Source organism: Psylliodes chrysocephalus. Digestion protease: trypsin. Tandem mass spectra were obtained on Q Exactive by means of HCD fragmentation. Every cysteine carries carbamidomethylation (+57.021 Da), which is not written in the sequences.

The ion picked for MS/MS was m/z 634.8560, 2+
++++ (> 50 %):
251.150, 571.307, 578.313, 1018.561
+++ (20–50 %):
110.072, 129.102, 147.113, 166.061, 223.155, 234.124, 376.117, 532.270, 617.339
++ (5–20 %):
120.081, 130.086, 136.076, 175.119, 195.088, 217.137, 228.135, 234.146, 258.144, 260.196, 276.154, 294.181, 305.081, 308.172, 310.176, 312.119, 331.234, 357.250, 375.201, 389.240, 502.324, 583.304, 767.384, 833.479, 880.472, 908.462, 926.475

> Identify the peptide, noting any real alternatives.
{"LHGQMTVLLEK": 0.99}

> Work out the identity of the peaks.
110.072 → imm. H
129.102 → y1-H2O+
130.086 → y1-NH3+
147.113 → y1+
195.088 → internal-HG
223.155 → a2+
251.150 → b2+
258.144 → y2-H2O+
276.154 → y2+
308.172 → b3+
389.240 → y3+
502.324 → y4+
578.313 → y10++
767.384 → b7+
833.479 → y7+
880.472 → b8+
1018.561 → y9+

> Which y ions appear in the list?
y1, y2, y3, y4, y7, y9 and y10.

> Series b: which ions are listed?
b2, b3, b7 and b8.

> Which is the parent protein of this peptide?
glutathione transferase (PSYICH_LOCUS2439, A0A9P0CD23), residues 122 to 132.

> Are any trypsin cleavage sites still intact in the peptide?
None were missed.